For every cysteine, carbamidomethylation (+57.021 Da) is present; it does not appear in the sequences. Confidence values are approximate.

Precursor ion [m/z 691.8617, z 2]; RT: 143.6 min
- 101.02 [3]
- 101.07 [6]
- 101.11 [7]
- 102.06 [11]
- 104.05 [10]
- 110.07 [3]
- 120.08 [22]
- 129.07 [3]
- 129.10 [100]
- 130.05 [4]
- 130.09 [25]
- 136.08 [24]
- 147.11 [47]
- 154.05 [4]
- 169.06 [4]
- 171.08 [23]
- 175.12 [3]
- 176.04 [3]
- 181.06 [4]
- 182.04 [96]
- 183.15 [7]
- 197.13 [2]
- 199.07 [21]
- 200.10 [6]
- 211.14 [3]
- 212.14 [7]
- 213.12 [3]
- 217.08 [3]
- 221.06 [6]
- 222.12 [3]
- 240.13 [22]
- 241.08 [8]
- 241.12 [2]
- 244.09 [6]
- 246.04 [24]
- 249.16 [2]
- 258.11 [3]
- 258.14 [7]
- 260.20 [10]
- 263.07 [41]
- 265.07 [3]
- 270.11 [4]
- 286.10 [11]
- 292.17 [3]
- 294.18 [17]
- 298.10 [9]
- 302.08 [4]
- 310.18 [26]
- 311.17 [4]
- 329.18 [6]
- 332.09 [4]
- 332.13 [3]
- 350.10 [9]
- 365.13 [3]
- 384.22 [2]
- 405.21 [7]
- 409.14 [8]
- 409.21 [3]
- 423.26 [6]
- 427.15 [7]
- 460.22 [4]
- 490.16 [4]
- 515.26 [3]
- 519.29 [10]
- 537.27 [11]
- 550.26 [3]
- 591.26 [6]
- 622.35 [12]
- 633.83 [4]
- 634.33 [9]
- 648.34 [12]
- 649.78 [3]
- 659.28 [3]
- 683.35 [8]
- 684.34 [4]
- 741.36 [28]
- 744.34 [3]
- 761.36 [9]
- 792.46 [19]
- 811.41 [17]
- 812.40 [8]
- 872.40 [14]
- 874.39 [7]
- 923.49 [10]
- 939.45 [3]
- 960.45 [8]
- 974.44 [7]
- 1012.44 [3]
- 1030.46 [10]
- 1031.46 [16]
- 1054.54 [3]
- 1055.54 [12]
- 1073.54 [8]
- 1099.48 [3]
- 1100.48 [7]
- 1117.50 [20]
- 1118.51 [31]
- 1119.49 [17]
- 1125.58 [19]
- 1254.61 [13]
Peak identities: {"147.11": "y(1)", "310.18": "y(2)", "423.26": "y(3)", "622.35": "y(5)", "792.46": "y(7)", "923.49": "y(8)", "1054.54": "y(9)", "1125.58": "y(10)", "1254.61": "y(11)", "258.14": "b(2)", "329.18": "b(3)", "460.22": "b(4)", "591.26": "b(5)", "761.36": "b(7)", "960.45": "b(9)", "1073.54": "b(10)", "537.27": "b(10)++", "129.10": "y(1)-H2O", "130.09": "y(1)-NH3", "292.17": "y(2)-H2O", "240.13": "b(2)-H2O", "241.12": "b(2)-NH3", "311.17": "b(3)-H2O", "744.34": "b(7)-NH3", "1055.54": "b(10)-H2O", "101.11": "a(1)", "683.35": "precursor-NH3++", "332.13": "int(EAM)", "405.21": "int(QIY)", "101.07": "imm Q", "102.06": "imm E", "104.05": "imm M", "136.08": "imm Y"}
Proposed peptides:
* KEAMMGLAQIYK: 50%
* KEAMMGLAQLYK: 50%

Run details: Biological source: Homo sapiens. The sample: material: peripheral blood mononuclear cell nuclear extract; treatment: none (nuclear proteome); extract: nuclear extract, FASP digest; method: label-free, SAX fractionation; fraction: SAX pH 8. For digestion, trypsin was used. Peptide fragmentation: HCD.